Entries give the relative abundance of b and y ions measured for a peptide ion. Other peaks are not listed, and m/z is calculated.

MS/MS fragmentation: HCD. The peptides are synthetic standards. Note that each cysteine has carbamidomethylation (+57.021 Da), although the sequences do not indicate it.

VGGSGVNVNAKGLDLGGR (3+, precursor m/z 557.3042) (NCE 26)
1213.665   1 (y12), 1099.622   1 (y11), 1000.553   3 (y10), 983.527   1 (b11),
886.510   1 (y9), 815.473   2 (y8), 785.918   100 (y17²⁺), 757.408   41 (y16²⁺),
748.397   2 (b17²⁺), 728.897   12 (y15²⁺), 719.886   1 (b16²⁺), 687.378   6 (y7),
685.381   23 (y14²⁺), 670.352   1 (b8), 656.870   6 (y13²⁺), 634.833   1 (b14²⁺),
630.357   1 (y6), 607.336   16 (y12²⁺), 571.283   2 (b7), 550.315   3 (y11²⁺),
517.273   2 (y5), 500.780   4 (y10²⁺), 492.267   1 (b11²⁺), 457.241   1 (b6),
443.759   1 (y9²⁺), 408.240   1 (y8²⁺), 402.246   6 (y4), 358.172   2 (b5),
301.151   2 (b4), 289.162   1 (y3), 214.119   4 (b3), 157.097   11 (b2)

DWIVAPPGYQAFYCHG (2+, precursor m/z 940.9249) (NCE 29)
1466.652   5 (y13), 1367.584   17 (y12), 1296.547   100 (y11), 1199.494   15 (y10),
1102.441   11 (y9), 754.298   5 (y6), 684.296   6 (y12²⁺), 683.261   4 (y5),
648.777   68 (y11²⁺), 600.251   5 (y10²⁺), 585.303   15 (b5), 514.266   32 (b4),
415.198   78 (b3), 302.114   85 (b2), 213.098   6 (y2)

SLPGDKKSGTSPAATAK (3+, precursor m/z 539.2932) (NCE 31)
1018.553   2 (y11), 890.458   4 (y10), 803.426   2 (y9), 708.378   100 (y15²⁺),
699.865   5 (b15²⁺), 659.852   8 (y14²⁺), 645.357   2 (y7), 631.341   2 (y13²⁺),
613.822   1 (b13²⁺), 573.828   5 (y12²⁺), 558.325   6 (y6), 509.780   1 (y11²⁺),
390.235   1 (y4), 323.182   1 (y7²⁺), 319.198   1 (y3), 279.666   3 (y6²⁺),
218.150   1 (y2), 201.123   13 (b2), 147.113   3 (y1)

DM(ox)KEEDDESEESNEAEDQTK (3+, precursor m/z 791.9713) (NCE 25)
1366.560   6 (y12), 1353.464   16 (b11), 1279.528   6 (y11), 1224.421   20 (b10),
1150.486   37 (y10), 1095.378   17 (b9), 1021.443   67 (y9), 1008.346   40 (b8),
934.411   41 (y8), 879.304   15 (b7), 842.294   33 (b14²⁺), 820.368   47 (y7),
777.773   13 (b13²⁺), 764.277   13 (b6), 720.751   12 (b12²⁺), 691.326   100 (y6),
677.235   32 (b11²⁺), 649.250   12 (b5), 640.268   8 (y11²⁺), 620.289   61 (y5),
612.714   21 (b10²⁺), 548.193   19 (b9²⁺), 520.207   5 (b4), 511.225   7 (y9²⁺),
504.677   24 (b8²⁺), 491.246   40 (y4), 467.709   5 (y8²⁺), 376.219   13 (y3),
263.070   12 (b2), 248.160   23 (y2), 147.113   12 (y1)

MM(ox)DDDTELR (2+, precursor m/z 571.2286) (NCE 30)
1010.410   25 (y8), 863.374   100 (y7), 748.347   22 (y6), 633.320   16 (y5),
624.164   1 (b5), 518.293   14 (y4), 509.137   1 (b4), 505.708   20 (y8²⁺),
417.246   5 (y3), 394.110   6 (b3), 288.203   16 (y2), 279.083   16 (b2),
175.119   9 (y1)